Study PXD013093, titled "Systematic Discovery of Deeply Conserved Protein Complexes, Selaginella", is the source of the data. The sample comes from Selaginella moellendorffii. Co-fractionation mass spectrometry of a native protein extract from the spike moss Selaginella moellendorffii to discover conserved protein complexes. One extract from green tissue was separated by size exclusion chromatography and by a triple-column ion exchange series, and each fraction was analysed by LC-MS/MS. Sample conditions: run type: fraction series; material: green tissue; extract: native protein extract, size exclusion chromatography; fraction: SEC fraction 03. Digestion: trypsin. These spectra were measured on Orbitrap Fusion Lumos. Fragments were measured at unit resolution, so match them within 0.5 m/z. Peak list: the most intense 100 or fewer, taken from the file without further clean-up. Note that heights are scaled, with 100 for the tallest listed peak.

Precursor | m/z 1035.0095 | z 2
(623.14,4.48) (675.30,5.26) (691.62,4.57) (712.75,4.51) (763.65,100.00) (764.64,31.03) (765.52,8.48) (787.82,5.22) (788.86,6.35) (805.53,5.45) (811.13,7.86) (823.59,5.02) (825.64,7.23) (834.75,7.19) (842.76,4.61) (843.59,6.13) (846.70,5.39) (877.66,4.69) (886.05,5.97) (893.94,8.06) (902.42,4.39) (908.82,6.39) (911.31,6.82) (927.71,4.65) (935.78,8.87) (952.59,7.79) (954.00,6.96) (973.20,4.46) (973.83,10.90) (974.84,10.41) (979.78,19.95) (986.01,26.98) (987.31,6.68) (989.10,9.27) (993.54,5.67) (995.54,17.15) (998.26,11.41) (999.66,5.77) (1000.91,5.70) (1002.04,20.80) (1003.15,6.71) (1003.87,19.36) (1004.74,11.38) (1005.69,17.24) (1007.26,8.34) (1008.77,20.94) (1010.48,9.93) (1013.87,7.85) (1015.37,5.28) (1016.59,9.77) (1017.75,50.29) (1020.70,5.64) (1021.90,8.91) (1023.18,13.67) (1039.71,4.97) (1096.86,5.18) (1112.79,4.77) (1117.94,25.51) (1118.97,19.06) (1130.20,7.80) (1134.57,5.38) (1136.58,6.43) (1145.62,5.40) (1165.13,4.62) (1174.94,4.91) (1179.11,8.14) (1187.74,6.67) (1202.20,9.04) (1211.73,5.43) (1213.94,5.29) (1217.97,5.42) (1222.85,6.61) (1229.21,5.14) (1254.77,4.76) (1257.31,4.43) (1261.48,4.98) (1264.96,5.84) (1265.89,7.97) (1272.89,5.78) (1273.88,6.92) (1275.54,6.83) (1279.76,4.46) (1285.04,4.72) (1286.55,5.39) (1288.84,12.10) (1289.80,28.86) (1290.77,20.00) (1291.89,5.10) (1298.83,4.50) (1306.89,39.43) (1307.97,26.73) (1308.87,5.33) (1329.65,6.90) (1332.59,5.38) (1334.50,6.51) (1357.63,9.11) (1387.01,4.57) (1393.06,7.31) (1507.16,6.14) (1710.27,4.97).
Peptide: FDVSNNQFSGPIPSSFLGR
How sure: 0.90
Elemental formula: C93H137N25O29
Calculated mass: 2068.0014 Da
Error: +1.5 ppm
Matched intensity: 35%
Bond coverage: 6 of 18
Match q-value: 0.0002
Neutral mass: 2068.004 Da
Residues the ladder does not order: F1-N6, P11-I12, P13-R19
Peak assignments: y7 763.65; y7 iso1 764.64; b7 805.53; b8-NH3 935.78; b8 952.59; y9 973.83; b9 1039.71; b10 1096.86; y11 1117.94; y11 iso1 1118.97; y12 1264.96; b12-H2O 1288.84; b12-NH3 1289.80; b12-NH3 iso1 1290.77; b12 1306.89; b12 iso1 1307.97; y13 1393.06